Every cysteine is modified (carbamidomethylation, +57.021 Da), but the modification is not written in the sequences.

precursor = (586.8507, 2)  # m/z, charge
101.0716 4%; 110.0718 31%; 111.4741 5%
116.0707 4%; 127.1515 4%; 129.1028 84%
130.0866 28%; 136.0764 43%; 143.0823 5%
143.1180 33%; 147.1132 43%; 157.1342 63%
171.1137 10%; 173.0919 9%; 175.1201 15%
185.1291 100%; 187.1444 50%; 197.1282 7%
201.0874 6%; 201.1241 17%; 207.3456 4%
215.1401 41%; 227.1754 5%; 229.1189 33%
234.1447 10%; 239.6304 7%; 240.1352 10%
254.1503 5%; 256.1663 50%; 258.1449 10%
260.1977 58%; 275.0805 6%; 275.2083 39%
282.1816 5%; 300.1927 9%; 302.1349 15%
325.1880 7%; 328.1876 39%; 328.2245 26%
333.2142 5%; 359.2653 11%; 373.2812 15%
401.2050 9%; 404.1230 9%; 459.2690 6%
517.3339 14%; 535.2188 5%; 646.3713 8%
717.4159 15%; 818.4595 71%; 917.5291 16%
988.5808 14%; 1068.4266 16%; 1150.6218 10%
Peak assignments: [(129.1028, "y1-H2O"), (130.0866, "y1-NH3"), (147.1132, "y1"), (157.1342, "a2"), (185.1291, "b2"), (256.1663, "b3"), (275.2083, "y2"), (302.1349, "internal TAE"), (401.2050, "internal VTAE"), (459.2690, "y8^2"), (517.3339, "y4"), (646.3713, "y5"), (717.4159, "y6"), (818.4595, "y7"), (917.5291, "y8")]
Peptide call: IAAVTAELEKK [99%]
PTMs: none
Elemental formula: C52H93N13O17
Theoretical neutral mass: 1171.6812 Da
Mass error: +4.8 ppm
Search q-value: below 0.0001
Order not fixed by the main ion series: I1-A2, L8-E9

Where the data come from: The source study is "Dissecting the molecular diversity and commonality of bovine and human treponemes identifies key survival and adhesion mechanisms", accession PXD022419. Sample conditions: material: cell pellet. Protein digestion was performed with trypsin. The data come from Q Exactive.